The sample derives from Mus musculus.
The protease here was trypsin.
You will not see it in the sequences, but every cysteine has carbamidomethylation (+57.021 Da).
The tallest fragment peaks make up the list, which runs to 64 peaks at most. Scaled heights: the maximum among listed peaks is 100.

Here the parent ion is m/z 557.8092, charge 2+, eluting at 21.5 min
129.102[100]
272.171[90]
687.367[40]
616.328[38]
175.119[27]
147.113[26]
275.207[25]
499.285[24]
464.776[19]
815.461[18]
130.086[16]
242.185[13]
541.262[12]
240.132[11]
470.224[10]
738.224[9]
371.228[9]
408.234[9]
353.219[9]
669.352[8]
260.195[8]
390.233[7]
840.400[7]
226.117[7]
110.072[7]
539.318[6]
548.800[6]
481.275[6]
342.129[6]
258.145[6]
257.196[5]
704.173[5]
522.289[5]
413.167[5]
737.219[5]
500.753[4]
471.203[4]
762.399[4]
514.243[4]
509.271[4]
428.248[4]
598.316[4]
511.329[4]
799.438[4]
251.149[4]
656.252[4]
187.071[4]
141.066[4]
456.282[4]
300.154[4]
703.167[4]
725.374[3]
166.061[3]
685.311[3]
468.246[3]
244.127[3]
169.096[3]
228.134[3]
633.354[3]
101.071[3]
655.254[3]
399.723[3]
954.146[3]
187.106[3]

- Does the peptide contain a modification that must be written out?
  No reportable modification.

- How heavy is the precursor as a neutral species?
  (m/z − 1.00728) × 2 = 1113.604 Da.

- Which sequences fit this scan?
  ADIKAPEDKK
How sure: near certain
Also possible: nothing close

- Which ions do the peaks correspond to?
  129.102: y(1)-H2O+
687.367: y(6)+
616.328: y(5)+
147.113: y(1)+
275.207: y(2)+
499.285: b(5)+
464.776: y(8)++
815.461: y(7)+
130.086: y(1)-NH3+
470.224: int(PEDK)
408.234: y(7)++
669.352: y(6)-H2O+
390.233: y(3)+
840.400: b(8)+
548.800: precursor-H2O++
481.275: b(5)-H2O+
342.129: int(PED)
257.196: y(2)-H2O+
522.289: y(9)++
413.167: int(APED)
428.248: b(4)+
598.316: y(5)-H2O+
187.071: b(2)+
300.154: b(3)+
725.374: b(7)+
399.723: y(7)-NH3++